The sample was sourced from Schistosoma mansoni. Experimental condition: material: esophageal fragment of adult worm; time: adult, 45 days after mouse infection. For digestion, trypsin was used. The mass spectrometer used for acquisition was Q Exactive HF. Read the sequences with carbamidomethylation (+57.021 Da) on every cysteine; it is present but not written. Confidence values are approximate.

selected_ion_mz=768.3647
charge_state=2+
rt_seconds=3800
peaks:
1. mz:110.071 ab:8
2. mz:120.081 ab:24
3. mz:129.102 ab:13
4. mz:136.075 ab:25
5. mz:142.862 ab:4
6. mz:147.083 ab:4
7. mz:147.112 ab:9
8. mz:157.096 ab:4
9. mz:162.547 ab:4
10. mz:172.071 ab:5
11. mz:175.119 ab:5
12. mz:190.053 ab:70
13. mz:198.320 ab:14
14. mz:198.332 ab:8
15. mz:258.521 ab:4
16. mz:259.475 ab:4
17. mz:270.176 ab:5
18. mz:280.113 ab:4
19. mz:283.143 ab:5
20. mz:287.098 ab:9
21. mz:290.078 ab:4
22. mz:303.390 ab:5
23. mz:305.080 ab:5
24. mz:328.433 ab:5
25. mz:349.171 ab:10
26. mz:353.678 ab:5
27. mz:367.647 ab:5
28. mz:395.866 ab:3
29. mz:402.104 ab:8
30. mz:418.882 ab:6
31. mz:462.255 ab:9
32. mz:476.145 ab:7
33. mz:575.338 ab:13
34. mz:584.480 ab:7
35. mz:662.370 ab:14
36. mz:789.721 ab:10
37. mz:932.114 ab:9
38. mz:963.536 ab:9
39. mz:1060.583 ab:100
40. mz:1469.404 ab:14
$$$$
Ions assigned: y1 = 147.11, y3 = 349.17, y4 = 462.26, y5 = 575.34, y6 = 662.37, y9 = 963.54, y10 = 1060.58, b1 = 190.05, b2 = 305.08, b4 = 476.15, y1-H2O = 129.10, int GN = 172.07, int DGN = 287.10
First choice: [+42.0106]-M[+15.9949]DGNPSTLSILSDK
Assignment confidence: confident, 99%
Chemical formula: C63H106N16O26S | Calculated mass: 1534.7185 Da | Error: -2.4 ppm | Species: Schistosoma mansoni | Precursor neutral mass: 1534.715 Da | Order not fixed by the main ion series: G3-N4, S6-L8, S12-D13